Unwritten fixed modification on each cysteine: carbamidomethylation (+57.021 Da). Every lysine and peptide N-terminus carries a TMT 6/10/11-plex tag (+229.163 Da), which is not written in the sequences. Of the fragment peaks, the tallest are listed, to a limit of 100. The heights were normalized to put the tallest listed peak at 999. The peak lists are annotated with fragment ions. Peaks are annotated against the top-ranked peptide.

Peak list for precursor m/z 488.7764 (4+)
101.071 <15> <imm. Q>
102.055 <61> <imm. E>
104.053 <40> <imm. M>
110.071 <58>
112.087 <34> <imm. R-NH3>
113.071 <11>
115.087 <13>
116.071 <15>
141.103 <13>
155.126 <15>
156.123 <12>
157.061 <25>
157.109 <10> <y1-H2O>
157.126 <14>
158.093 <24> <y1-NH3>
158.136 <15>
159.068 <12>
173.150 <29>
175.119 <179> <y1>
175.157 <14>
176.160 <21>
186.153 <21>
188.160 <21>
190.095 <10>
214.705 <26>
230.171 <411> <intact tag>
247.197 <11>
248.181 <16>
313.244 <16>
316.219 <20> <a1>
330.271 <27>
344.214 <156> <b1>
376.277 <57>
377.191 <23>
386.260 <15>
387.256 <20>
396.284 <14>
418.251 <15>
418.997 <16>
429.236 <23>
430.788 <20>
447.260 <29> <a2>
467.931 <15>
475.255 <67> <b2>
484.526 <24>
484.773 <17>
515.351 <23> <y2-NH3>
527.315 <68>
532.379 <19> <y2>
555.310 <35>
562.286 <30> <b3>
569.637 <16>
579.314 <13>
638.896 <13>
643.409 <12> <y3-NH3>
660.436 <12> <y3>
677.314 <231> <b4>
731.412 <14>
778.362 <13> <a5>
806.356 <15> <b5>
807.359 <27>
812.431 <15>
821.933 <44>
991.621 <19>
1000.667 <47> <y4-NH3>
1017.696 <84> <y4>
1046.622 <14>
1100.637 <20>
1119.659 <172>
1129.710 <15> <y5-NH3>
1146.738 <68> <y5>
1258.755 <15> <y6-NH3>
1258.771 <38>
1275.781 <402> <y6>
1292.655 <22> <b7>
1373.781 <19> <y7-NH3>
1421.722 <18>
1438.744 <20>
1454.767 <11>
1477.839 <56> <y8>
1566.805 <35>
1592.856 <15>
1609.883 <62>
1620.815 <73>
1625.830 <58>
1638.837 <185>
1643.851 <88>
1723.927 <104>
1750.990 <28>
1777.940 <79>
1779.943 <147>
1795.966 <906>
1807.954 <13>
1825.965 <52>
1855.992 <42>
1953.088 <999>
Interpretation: NMSDEEKQKR
Match confidence: 99%
Lower-ranked matches: none
Modifications: only the fixed ones; Chemical formula: C73[13C]12H145N20[15N]3O26S; Error: -0.0 ppm; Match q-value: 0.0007; Source protein: Tetratricopeptide repeat protein 1 (TTC1, Q99614); Taxon: Homo sapiens

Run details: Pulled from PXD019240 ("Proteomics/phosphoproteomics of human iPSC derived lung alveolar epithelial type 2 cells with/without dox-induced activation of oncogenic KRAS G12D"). Species sampled: Homo sapiens. Recorded for this sample: strain: iPSC line with NKX2-1 GFP and SFTPC tdTomato reporters; material: iPSC-derived alveolar epithelial type 2 cells; genotype: doxycycline-inducible KRAS G12D in AAVS1; extract: whole proteome; tmt mix: doxycycline vs vehicle. Protein digestion was performed with trypsin. Spectra from Q Exactive HF-X. Fragment peaks have been charge-reduced to 1+ wherever their charge could be determined.